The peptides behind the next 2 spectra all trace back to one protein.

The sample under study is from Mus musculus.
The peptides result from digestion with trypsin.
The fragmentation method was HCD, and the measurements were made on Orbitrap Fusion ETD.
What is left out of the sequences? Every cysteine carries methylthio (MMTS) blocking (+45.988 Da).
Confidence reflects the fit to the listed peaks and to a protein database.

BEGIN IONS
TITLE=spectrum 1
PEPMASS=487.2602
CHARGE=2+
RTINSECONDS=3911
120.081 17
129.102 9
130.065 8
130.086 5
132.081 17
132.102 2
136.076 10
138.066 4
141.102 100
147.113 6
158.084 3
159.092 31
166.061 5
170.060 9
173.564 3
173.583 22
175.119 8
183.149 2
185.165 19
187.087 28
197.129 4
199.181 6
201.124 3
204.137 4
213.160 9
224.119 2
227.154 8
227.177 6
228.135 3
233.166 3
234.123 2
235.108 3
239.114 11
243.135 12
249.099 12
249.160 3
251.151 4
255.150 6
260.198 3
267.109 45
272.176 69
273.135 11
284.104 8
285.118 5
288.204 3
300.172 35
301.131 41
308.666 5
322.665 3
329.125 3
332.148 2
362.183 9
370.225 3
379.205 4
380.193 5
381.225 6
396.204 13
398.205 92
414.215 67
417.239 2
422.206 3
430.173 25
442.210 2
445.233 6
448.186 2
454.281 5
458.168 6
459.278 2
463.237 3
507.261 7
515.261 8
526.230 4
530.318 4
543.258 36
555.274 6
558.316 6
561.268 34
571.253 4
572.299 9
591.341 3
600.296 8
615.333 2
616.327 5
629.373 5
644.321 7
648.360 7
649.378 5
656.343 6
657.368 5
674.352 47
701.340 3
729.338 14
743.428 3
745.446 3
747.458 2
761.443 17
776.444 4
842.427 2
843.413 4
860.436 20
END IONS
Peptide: LWLYHEL
Posterior probability: 0.95
Alternatives: none in contention
Peaks accounted for: 132.102 -> y1 +L | 398.205 -> y3 +HE | 561.268 -> y4 +Y | 674.352 -> y5 +L | 860.436 -> y6 +W | 300.172 -> b2 +LW | 842.427 -> b6 | 243.135 -> y2-H2O | 380.193 -> y3-H2O | 543.258 -> y4-H2O | 656.343 -> y5-H2O | 272.176 -> a2 | 414.215 -> internal LYH | 430.173 -> internal YHE | 463.237 -> internal WLY | 600.296 -> internal WLYH | 136.076 -> Imm-Y | 159.092 -> Imm-W

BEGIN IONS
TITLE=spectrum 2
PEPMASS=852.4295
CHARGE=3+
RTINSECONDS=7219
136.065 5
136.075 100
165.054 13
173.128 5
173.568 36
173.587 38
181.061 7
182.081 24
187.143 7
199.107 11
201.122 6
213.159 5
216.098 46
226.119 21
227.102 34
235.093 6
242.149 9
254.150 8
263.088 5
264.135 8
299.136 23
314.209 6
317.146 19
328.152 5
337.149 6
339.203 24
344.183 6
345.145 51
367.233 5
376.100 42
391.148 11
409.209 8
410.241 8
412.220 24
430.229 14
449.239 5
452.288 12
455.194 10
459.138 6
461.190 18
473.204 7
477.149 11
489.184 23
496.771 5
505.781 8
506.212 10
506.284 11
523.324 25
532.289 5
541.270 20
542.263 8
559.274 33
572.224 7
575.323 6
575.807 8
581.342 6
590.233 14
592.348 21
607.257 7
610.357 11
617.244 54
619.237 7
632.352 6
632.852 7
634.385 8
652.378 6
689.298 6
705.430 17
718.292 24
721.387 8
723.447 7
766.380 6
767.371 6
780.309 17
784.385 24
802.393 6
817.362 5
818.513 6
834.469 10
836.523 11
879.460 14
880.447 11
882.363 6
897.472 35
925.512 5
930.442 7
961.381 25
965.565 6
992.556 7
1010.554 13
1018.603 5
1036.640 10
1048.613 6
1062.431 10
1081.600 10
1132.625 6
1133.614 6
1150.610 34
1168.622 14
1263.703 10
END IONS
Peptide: SQTLEPQILASILVTPECLQYY
Posterior probability: 0.99
Alternatives: none in contention
Peaks accounted for: 182.081 -> y1 +Y | 345.145 -> y2 +Y | 473.204 -> y3 +Q | 961.381 -> y7 | 1062.431 -> y8 +T | 216.098 -> b2 +SQ | 317.146 -> b3 +T | 430.229 -> b4 +L | 559.274 -> b5 +E | 784.385 -> b7 +PQ | 897.472 -> b8 +I | 1010.554 -> b9 +L | 1081.600 -> b10 +A | 1168.622 -> b11 +S | 455.194 -> y3-H2O | 299.136 -> b3-H2O | 412.220 -> b4-H2O | 766.380 -> b7-H2O | 879.460 -> b8-H2O | 880.447 -> b8-NH3 | 1150.610 -> b11-H2O | 1263.703 -> b12-H2O | 173.128 -> internal SI-CO | 199.107 -> internal TP | 201.122 -> internal SI | 213.159 -> internal LV | 226.119 -> internal PQ | 227.102 -> internal EP | 235.093 -> internal CL-CO | 242.149 -> internal QI | 263.088 -> internal CL | 314.209 -> internal SIL | 328.152 -> internal TPE | 339.203 -> internal PQI | 344.183 -> internal TLE | 376.100 -> internal PEC | 391.148 -> internal CLQ | 452.288 -> internal PQIL | 477.149 -> internal TPEC | 489.184 -> internal PECL | 523.324 -> internal PQILA | 610.357 -> internal PQILAS | 617.244 -> internal PECLQ | 780.309 -> internal PECLQY | 136.075 -> Imm-Y

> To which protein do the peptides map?
Secretoglobin family 2B member 24 (Scgb2b24, Q7M747).

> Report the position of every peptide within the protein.
LWLYHEL (40-46), SQTLEPQILASILVTPECLQYY (73-94).

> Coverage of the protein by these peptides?
29 of the 112 residues, or 26%.